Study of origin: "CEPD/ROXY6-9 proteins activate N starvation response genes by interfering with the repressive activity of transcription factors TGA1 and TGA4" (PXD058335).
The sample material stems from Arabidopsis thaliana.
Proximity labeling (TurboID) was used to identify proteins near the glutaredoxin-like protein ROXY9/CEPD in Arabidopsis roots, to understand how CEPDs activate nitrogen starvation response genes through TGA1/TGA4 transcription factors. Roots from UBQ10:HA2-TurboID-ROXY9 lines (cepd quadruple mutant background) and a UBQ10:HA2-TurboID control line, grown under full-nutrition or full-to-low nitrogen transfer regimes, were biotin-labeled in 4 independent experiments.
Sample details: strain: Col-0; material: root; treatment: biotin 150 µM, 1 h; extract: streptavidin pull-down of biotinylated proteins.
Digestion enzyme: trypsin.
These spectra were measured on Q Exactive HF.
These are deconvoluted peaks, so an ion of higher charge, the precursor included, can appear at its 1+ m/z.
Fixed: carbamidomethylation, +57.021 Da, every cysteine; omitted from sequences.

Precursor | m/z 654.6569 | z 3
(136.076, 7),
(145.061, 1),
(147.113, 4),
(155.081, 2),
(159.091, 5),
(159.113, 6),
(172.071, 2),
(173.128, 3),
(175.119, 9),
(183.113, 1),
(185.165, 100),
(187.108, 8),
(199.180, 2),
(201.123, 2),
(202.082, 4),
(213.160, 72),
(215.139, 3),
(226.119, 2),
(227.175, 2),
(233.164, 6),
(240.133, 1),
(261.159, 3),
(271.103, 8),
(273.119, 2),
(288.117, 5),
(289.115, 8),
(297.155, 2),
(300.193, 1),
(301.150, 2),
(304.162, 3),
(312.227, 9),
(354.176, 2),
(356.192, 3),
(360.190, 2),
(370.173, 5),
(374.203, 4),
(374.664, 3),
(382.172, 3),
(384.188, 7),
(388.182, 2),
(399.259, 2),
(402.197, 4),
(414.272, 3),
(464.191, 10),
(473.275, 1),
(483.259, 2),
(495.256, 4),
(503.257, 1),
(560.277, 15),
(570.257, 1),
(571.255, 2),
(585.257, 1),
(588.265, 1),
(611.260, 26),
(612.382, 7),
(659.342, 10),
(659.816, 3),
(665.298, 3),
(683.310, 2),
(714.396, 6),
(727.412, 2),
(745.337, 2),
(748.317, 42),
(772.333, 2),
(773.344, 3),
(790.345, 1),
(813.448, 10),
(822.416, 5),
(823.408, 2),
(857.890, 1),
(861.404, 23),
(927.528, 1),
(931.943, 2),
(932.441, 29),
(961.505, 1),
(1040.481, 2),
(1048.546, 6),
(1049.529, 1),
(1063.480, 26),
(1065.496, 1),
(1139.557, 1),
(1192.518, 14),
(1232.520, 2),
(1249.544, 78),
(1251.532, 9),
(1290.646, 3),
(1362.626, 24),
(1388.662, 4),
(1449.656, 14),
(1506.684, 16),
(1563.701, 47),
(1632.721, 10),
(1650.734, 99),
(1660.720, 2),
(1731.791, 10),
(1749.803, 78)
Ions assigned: y1+ +R (175.119), y2+ +E (304.162), y3+ +C (464.191), y4+ +F (611.260), y5+ +H (748.317), y5++ (374.664), y6+ +L (861.404), y7+ +A (932.441), y8+ +M (1063.480), y9+ +E (1192.518), y10+ +G (1249.544), y11+ +I (1362.626), y12+ +S (1449.656), y13+ +G (1506.684), y14+ +G (1563.701), y15+ +S (1650.734), y16+ +V (1749.803), y17++ +I (931.943), b2+ +VI (213.160), b3+ +V (312.227), b4+ +S (399.259), y10-NH3+ (1232.520), y13-NH3++ (745.337), y14-H2O++ (773.344), y15-H2O+ (1632.721), y16-H2O+ (1731.791), a2+ (185.165), int(SG) (145.061), int(VS-CO) (159.113), int(SI-CO) (173.128), int(SI-H2O) (183.113), int(VS) (187.108), int(SI) (201.123), int(SGG) (202.082), int(SGGS) (289.115), int(IVS) (300.193), int(VSGG) (301.150)
Suggested sequence: VIVSGGSIGEMALHFCER [99%]
Monoisotopic mass: 1960.9499 Da; Explained intensity: 80%; Cleavages seen: 17 of 17; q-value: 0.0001; Protein's organism: Arabidopsis thaliana; Order not shown by the fragments: none